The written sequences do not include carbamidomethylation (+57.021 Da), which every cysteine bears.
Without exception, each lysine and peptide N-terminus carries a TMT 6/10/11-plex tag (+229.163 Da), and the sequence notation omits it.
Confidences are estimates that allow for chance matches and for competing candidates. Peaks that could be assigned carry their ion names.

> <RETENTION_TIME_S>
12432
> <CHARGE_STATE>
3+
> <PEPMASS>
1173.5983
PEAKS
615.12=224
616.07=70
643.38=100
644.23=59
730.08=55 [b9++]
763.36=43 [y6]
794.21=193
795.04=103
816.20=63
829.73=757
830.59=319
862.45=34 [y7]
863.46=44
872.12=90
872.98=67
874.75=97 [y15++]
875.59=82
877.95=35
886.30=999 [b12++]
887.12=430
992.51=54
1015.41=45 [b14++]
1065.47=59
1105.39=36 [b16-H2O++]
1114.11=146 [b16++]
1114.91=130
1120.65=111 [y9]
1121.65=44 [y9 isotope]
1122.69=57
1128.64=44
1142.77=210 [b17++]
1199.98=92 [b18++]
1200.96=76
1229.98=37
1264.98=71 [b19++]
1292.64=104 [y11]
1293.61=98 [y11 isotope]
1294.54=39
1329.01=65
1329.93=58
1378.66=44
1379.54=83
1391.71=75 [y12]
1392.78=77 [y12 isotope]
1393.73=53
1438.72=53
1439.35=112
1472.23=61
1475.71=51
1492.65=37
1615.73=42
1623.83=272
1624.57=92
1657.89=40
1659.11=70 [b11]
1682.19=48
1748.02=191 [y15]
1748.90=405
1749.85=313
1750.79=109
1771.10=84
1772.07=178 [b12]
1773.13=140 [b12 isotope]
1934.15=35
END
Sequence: ALN(+0.98)DLKDQTEAIPCVVGDEEVWTSDVR
Confidence in the match: speculative, 35%
Precursor neutral mass: 3517.773 Da

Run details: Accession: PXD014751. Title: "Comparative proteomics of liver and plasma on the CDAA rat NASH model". Species: Rattus norvegicus. The sample: strain: Han Wistar (RjHan:WI); time: 12 weeks on diet; diet: CDAA and CSAA animals mixed in one TMT plex. The enzyme used for digestion was trypsin. Instrument and fragmentation method: Orbitrap Fusion Lumos, CID. Expect fragment mass errors of up to 0.5 m/z.